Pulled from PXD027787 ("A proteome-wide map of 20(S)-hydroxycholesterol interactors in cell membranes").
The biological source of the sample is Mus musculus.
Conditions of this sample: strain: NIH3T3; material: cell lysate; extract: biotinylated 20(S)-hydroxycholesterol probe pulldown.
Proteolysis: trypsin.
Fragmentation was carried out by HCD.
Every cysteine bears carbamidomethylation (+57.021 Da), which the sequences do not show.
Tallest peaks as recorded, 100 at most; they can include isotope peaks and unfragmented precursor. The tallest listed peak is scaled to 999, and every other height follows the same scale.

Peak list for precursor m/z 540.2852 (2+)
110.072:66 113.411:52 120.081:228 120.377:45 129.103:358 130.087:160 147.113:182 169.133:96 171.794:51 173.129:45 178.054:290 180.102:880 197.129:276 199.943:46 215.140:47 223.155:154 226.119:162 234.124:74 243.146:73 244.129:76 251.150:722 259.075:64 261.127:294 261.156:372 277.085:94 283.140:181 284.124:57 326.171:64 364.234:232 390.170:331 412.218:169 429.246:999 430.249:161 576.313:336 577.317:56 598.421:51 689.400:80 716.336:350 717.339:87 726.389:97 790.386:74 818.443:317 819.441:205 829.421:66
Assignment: LHIPWGDNK (high, 99%)
Mods: none | Elemental formula: C50H74N14O13 | Share of listed intensity explained: 33% | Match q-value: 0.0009 | Residues the ladder does not order: L1-H2, P4-D7
Peak identities: 110.072 (H immonium), 129.103 (y(1)-H2O), 130.087 (y(1)-NH3), 147.113 (y(1)), 223.155 (a(2)), 243.146 (y(2)-H2O), 244.129 (y(2)-NH3), 251.150 (b(2)), 261.156 (y(2)), 364.234 (b(3)), 716.336 (y(6)), 717.339 (y(6) isotope), 829.421 (y(7))